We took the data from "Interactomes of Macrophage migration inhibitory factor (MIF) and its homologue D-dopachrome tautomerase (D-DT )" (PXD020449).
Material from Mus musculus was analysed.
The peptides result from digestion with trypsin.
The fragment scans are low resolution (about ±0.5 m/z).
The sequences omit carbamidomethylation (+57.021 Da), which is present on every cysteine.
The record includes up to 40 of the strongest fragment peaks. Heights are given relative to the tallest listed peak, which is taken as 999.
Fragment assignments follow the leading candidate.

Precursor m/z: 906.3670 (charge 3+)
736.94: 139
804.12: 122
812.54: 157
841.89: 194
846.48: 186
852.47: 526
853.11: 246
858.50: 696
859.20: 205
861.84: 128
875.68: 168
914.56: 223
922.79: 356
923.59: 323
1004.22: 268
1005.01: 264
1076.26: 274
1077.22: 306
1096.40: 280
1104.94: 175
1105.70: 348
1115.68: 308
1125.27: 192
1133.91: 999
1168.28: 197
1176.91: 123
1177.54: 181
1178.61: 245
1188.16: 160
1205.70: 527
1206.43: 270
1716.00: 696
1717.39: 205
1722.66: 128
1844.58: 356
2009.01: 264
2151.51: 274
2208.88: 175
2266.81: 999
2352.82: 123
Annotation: 736.94 [b13++]; 1133.91 [b20++]
Candidate peptides: {"[Acetyl]-MTTGDCCHLPGSLCDCSSSPAFSK": "toss-up", "MTTGDCCHLPGSLCDCSSSPAFSK[Acetyl]": "long shot"}
Measured neutral mass: 2716.079 Da